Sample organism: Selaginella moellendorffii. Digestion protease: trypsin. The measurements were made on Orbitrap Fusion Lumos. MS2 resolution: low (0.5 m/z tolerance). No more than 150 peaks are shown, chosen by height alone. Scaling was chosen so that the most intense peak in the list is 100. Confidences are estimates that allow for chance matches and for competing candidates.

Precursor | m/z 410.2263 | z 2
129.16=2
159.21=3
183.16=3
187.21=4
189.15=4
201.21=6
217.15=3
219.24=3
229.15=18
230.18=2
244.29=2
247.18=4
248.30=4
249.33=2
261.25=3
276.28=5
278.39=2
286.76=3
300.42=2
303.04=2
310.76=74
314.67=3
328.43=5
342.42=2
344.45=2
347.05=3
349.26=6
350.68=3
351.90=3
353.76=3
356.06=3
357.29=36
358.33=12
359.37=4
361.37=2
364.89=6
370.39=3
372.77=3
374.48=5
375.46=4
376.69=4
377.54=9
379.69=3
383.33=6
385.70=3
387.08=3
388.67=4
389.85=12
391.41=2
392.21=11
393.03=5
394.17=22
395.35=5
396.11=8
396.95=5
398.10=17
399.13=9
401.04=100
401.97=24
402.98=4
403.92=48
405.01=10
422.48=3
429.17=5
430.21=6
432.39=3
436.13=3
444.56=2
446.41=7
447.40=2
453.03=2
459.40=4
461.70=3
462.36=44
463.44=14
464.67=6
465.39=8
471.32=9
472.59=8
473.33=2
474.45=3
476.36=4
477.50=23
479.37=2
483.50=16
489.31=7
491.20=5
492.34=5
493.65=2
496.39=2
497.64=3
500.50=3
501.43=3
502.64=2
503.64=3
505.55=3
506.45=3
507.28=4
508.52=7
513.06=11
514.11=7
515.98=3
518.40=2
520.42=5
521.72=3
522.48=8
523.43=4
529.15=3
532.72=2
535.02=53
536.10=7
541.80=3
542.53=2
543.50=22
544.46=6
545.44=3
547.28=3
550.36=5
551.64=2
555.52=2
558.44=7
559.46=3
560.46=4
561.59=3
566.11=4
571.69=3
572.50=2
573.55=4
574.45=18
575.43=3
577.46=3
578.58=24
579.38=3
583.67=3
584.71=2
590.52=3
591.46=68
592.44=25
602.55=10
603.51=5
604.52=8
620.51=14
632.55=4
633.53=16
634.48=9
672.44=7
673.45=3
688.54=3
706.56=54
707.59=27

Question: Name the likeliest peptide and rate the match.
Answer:
- IDELTTK, probability 95%

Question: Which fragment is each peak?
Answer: 462.36 (y_4), 591.46 (y_5), 706.56 (y_6), 229.15 (b_2), 471.32 (b_4), 574.45 (y_5-NH3), 401.04 (precursor-H2O++), 463.44 (y_4 iso1), 575.43 (y_5-NH3 iso1), 592.44 (y_5 iso1), 707.59 (y_6 iso1)

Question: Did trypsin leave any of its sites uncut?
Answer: None present.

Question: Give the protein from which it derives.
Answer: Uncharacterized protein (SELMODRAFT_448649, D8T8X4), residues 141 to 147.